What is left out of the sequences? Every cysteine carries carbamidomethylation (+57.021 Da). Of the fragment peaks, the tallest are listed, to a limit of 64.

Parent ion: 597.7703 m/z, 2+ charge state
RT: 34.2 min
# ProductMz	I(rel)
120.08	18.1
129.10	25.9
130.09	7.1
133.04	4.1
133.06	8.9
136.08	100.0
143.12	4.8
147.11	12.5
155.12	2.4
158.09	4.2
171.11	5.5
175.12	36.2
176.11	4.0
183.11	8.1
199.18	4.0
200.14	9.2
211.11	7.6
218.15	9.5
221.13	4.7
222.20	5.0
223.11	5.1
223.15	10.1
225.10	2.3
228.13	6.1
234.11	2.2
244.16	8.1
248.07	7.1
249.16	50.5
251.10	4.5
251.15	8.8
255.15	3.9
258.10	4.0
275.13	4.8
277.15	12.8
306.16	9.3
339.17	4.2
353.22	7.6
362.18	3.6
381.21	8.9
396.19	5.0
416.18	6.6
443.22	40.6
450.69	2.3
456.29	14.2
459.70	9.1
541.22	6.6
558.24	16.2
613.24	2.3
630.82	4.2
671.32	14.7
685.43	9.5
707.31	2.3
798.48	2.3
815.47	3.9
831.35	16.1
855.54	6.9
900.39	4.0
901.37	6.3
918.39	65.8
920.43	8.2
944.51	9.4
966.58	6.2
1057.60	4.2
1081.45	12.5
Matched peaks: 175.12 y1 +R; 306.16 y2 +M; 443.22 y3 +H; 558.24 y4 +D; 671.32 y5 +L; 831.35 y6 +C; 416.18 y6^2; 918.39 y7 +S; 459.70 y7^2; 1081.45 y8 +Y; 277.15 b2 +LY; 158.09 y1-17; 901.37 y7-17; 450.69 y7-18^2; 249.16 a2; 223.11 YS-28 internal; 248.07 SC internal; 251.10 YS internal; 133.04 imm C(cam); 136.08 imm Y
Sequence: LYSCLDHMR (99%)
Modifications: only the fixed ones
Error: -5.1 ppm

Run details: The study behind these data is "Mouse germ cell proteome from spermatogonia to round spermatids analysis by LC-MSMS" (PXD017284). This one is from Mus musculus. Conditions of this sample: material: male germ cells; fraction: fraction 3. Cleavage enzyme: trypsin. MS2 spectra: HCD, acquired on Q Exactive HF.